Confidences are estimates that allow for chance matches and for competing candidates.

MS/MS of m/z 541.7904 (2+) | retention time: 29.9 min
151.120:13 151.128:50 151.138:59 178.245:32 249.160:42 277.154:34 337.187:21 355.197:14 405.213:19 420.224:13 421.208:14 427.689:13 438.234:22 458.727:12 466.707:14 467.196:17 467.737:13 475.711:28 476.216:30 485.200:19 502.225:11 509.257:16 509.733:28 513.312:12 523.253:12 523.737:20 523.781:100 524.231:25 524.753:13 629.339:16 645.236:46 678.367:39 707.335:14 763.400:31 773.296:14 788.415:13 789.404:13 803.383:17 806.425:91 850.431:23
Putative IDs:
#1 YLQKETSTL [very high, 99%]
Modifications: none | Calculated monoisotopic mass: 1081.5655 Da | Intensity explained: 30% | Bonds covered: 4 of 8 | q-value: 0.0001 | Species: Homo sapiens | Neutral mass: 1081.566 Da | Order not shown by the fragments: Y1-L2, K4-T6, T8-L9
Peak labels:
* 678.367 = y6
* 806.425 = y7
* 277.154 = b2
* 405.213 = b3
* 763.400 = b6
* 850.431 = b7
* 788.415 = y7-H2O
* 789.404 = y7-NH3
* 249.160 = a2

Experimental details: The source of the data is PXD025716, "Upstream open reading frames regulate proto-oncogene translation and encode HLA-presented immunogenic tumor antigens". Species: Homo sapiens. Experimental condition: material: CD34-enriched hematopoietic progenitor cells from mobilized blood; clinical group: benign (no hematological malignancy); extract: HLA class I peptides (W6/32 immunoaffinity); method: nano-LC-MS/MS, Orbitrap Fusion Lumos, CID, positive. Undigested sample; no protease applied. The data were collected using CID fragmentation.